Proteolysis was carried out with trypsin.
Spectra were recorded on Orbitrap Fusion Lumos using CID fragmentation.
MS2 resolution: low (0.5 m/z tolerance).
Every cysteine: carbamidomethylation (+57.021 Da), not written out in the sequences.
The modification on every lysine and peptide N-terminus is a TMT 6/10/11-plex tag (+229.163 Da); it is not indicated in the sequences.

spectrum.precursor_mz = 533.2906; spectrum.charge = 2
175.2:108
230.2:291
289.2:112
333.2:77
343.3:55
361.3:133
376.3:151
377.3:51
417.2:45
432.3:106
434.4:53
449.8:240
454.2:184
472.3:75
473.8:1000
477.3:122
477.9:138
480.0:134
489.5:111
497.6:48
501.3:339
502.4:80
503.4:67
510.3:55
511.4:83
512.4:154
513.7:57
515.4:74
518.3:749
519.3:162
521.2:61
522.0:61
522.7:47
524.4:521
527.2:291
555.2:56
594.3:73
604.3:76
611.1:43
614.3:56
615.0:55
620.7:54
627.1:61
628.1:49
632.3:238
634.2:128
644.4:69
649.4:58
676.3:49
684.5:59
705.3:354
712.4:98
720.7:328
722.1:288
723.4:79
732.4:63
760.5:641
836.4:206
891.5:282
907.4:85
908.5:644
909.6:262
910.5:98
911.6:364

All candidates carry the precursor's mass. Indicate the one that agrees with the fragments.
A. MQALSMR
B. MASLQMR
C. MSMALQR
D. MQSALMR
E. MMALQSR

B = MASLQMR.

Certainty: 99%
Peak assignments:
  175.2 y1
  289.2 y2-17
  333.2 a1
  361.3 b1
  417.2 y3-17
  432.3 b2
  434.4 y3
  501.3 b3-18
  502.4 b3-18+i
  524.4 prec-18(2+)
  614.3 b4-18
  632.3 b4
  634.2 y5
  705.3 y6
  732.4 a5
  760.5 b5
  891.5 b6